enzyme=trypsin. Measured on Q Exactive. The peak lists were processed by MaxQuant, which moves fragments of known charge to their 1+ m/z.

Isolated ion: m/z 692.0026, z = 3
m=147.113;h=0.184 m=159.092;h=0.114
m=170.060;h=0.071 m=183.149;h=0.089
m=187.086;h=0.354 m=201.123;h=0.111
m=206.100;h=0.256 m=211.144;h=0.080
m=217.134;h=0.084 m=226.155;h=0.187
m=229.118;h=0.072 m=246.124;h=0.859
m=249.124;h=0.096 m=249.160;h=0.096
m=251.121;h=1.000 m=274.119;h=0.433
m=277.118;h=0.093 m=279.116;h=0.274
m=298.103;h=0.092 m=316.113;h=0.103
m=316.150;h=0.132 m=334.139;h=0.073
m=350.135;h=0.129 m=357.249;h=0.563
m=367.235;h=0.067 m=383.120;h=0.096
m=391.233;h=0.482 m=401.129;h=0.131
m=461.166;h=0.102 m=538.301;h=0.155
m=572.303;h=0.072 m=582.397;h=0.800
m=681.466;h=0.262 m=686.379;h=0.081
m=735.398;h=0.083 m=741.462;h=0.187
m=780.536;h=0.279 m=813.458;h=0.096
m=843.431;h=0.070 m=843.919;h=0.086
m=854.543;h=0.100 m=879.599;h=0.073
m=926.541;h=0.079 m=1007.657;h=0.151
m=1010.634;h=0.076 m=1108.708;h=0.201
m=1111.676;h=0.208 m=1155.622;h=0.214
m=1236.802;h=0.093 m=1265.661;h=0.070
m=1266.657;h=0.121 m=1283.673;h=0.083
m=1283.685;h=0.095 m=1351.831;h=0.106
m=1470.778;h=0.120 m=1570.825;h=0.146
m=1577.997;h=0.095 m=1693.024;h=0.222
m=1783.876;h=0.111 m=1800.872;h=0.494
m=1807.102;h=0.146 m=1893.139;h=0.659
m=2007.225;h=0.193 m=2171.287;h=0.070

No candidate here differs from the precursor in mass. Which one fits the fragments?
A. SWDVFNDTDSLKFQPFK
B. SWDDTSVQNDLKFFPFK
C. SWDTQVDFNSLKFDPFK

(B)
The b and y ions that match come to 5 for A, 12 for B and 5 for C.

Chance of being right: 98%
Matched peaks:
| m/z | ion |
|---|---|
| 147.11 | y1 |
| 159.09 | imm(W) |
| 246.12 | a2 |
| 274.12 | b2 |
| 391.23 | y3 |
| 538.30 | y4 |
| 735.40 | y12^2 |
| 813.46 | y6 |
| 843.43 | y14^2 |
| 926.54 | y7 |
| 1155.62 | y9 |
| 1265.66 | y10-18 |
| 1266.66 | y10-17 |
| 1283.67 | y10 |
| 1570.83 | y13 |
| 1783.88 | y15-17 |
| 1800.87 | y15 |